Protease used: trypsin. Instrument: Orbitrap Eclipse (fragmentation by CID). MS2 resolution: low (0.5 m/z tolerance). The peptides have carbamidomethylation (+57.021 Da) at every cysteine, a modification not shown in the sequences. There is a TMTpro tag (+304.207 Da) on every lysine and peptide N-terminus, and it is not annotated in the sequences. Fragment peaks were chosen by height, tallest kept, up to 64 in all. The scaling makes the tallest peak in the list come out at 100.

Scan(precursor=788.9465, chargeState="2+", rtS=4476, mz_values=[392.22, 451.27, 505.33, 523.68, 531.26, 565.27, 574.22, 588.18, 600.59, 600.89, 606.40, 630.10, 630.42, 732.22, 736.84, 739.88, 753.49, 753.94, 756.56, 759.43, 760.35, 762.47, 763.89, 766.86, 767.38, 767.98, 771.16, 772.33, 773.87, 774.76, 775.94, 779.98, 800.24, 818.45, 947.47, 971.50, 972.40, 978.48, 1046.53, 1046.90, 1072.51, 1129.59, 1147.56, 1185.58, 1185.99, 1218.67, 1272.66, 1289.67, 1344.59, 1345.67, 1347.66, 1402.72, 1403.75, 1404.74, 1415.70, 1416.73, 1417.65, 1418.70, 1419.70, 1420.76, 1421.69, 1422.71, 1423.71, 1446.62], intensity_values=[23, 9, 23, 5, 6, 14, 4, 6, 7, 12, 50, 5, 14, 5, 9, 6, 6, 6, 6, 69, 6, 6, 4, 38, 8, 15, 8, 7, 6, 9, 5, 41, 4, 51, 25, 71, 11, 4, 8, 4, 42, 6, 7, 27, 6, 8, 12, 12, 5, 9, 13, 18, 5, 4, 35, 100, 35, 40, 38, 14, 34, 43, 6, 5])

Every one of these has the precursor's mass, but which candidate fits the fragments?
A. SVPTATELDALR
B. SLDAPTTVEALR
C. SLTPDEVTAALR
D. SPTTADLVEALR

The answer is C, SLTPDEVTAALR.

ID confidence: secure
Marked peaks:
* 392.22 = b1
* 505.33 = b2
* 531.26 = y5
* 606.40 = b3
* 630.42 = y6
* 759.43 = y7
* 760.35 = y7 13C
* 779.98 = prec-H2O++
* 818.45 = b5
* 947.47 = b6
* 971.50 = y9
* 972.40 = y9 13C
* 1046.53 = b7
* 1072.51 = y10
* 1129.59 = b8-H2O
* 1147.56 = b8
* 1185.58 = y11
* 1218.67 = b9
* 1272.66 = b10-NH3
* 1289.67 = b10
* 1402.72 = b11
* 1403.75 = b11 13C